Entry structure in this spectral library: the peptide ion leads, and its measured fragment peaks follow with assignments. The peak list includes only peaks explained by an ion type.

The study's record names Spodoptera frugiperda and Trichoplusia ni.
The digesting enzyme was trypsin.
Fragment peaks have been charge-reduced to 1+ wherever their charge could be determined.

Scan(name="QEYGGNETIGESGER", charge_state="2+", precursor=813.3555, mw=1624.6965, moz=[112.087,115.051,136.076,158.093,172.072,175.119,187.072,193.097,221.092,226.083,229.094,230.114,240.098,241.081,244.093,258.109,274.102,301.114,304.162,358.138,361.183,392.155,403.162,404.145,421.171,431.189,448.215,460.181,461.168,517.204,518.190,577.259,616.274,617.255,631.246,632.232,634.279,730.344,747.364,760.289,761.275,830.395,848.410,861.332,959.442,977.453,1074.472,1091.497,1131.491,1148.517,1160.492,1188.515,1205.540,1351.583,1368.603,1497.648], RelativeIntensity=[3,2,84,6,4,50,3,2,9,4,7,41,51,19,7,47,5,3,3,9,12,11,9,18,12,6,52,6,12,3,5,11,3,6,3,6,100,3,43,2,9,4,51,4,10,22,4,14,4,20,3,10,50,8,53,4], ann=["immonium R-NH3","internal-GG","immonium Y","y1-NH3","internal-GN","y1","internal-GE","internal-YG-CO","internal-YG","internal-NE-H2O","internal-GGN","a2","b2-H2O","b2-NH3","internal-NE","b2","internal-GES","internal-GNE","y2","internal-GGNE","y3","internal-YGGN","b3-H2O","b3-NH3","b3","y4-NH3","y4","b4-H2O","b4-NH3","b5-H2O","b5-NH3","y5","y6-H2O","y6-NH3","b6-H2O","b6-NH3","y6","y7-NH3","y7","b7-H2O","b7-NH3","y8-H2O","y8","b8-H2O","y9-H2O","y9","y10-NH3","y10","y11-NH3","y11","b11-H2O","y12-NH3","y12","y13-NH3","y13","y14"])
Confidence: secure

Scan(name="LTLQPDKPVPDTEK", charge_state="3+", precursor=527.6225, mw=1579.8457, moz=[129.102,130.086,147.113,185.092,187.144,197.129,203.103,213.087,214.155,215.139,217.081,226.118,231.097,242.150,244.129,258.145,276.155,295.146,310.213,314.135,341.183,377.203,409.207,440.251,474.223,492.230,537.304,571.272,589.283,618.317,639.294,688.351,767.394,785.404,913.498,1028.526,1107.568,1108.555,1125.579,1236.615,1467.770], RelativeIntensity=[61,18,27,13,100,44,11,28,2,51,3,15,12,22,15,13,11,4,12,7,34,26,2,3,2,5,16,11,88,10,2,5,4,58,21,6,8,2,64,25,5], ann=["y1-H2O","y1-NH3","y1","internal-PD-CO","a2","b2-H2O","internal-TE-CO","internal-PD","internal-LQ-CO","b2","internal-DT","internal-QP","internal-TE","internal-LQ","internal-DK","y2-H2O","y2","y5++","b3-H2O","internal-PDT","internal-PDK","y3","internal-PVPD","internal-TLQP","y4-H2O","y4","internal-PDKPV","y5-H2O","y5","y11-H2O++","internal-PVPDTE","y6","y7-H2O","y7","y8","y9","y10-H2O","y10-NH3","y10","y11-NH3","y13"])
Confidence: secure